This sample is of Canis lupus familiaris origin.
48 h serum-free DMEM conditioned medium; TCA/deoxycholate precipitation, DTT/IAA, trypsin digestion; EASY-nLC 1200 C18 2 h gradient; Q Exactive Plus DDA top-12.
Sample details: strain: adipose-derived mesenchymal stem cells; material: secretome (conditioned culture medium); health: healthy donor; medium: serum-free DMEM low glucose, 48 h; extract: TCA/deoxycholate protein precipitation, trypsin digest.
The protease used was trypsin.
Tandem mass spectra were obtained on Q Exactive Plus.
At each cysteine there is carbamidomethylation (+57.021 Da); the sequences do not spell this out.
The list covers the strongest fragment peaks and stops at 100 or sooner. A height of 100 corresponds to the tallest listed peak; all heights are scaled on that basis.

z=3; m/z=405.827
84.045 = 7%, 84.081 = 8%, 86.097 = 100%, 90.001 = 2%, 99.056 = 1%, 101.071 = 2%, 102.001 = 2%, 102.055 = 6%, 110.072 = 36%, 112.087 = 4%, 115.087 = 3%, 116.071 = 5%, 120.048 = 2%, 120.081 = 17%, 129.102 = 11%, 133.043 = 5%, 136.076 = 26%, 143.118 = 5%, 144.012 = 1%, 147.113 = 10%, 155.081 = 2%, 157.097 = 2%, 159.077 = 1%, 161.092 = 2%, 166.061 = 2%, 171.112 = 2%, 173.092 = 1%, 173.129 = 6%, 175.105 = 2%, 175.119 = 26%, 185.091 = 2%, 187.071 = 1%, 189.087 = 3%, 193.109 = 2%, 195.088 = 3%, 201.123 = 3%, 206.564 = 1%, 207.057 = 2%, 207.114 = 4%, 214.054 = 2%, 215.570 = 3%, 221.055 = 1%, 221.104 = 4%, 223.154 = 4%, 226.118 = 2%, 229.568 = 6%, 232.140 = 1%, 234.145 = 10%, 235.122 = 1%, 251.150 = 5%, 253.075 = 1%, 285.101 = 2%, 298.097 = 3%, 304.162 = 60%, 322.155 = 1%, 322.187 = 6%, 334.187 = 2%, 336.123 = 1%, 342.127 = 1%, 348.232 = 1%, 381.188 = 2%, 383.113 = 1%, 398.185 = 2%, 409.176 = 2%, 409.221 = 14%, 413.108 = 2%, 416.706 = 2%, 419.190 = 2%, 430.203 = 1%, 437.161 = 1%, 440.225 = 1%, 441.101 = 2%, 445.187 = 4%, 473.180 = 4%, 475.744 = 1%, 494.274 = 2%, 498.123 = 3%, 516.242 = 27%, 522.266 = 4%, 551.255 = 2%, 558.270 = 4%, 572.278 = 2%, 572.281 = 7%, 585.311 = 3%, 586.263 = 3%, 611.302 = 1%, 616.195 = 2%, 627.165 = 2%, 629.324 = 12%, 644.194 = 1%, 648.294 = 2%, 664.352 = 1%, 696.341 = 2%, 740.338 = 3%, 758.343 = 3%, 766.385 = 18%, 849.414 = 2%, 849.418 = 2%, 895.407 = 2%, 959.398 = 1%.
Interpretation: CCHGEYSFR (confidence 99%)
Modified residues: only the fixed ones
Elemental formula: C50H70N16O16S2
Intensity explained: 29%
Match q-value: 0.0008
Measured neutral mass: 1214.459 Da
Residues whose order the peaks leave open: G4-E5
Fragment annotation: 84.045 immonium E-18, 102.055 immonium E, 110.072 immonium H, 112.087 immonium R-17, 120.081 immonium F, 133.043 a1, 136.076 immonium Y, 175.119 y1, 229.568 b3^2, 322.187 y2, 409.221 y3, 572.281 y4, 616.195 a5, 644.194 b5, 740.338 y6-18, 758.343 y6, 895.407 y7
Probable co-eluting peptide: ISTM(+15.99)HLPDER, 3+, precursor 405.53. Ions: 201.123 b2, 304.162 y2, 419.190 y3, 516.242 y4, 586.263 b5, 629.324 y5, 766.385 y6